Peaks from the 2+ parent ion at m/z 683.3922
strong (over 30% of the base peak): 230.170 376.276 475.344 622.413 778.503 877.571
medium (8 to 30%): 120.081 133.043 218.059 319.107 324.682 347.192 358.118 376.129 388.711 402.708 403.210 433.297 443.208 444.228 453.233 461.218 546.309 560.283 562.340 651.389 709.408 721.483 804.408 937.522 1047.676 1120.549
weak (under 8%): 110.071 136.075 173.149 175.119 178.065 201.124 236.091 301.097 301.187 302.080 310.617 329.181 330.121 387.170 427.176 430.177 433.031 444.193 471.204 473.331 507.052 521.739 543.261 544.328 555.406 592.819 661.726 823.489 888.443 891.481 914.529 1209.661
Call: C[Carbamidomethyl]GTGIVGVFVK[TMT6plex] (0.99)
Molecular formula: C59[13C]4H105N14[15N]O16S | Precursor mass error: +0.7 ppm | Bonds covered: 9 of 10 | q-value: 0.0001 | Protein: PDZ and LIM domain 1 (PDLIM1, A0ABI7XWP8) | Position in protein: 297-307
Matched peaks: {"imm(F)": 120.081, "a1": 133.043, "b2": 218.059, "intact tag": 230.170, "b3-H2O": 301.097, "b3": 319.107, "int GTGI": 329.181, "b4-H2O": 358.118, "b4": 376.129, "y1": 376.276, "b5-H2O": 471.204, "y2": 475.344, "y3": 622.413, "y4": 721.483, "y5": 778.503, "y6": 877.571, "y8": 1047.676}

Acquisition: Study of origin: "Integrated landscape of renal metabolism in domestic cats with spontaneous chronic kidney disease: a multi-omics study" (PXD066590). The sample is from Felis catus. Conditions of this sample: material: kidney medulla. The protein sample was treated with trypsin for digestion. Instrument: Orbitrap Fusion Lumos.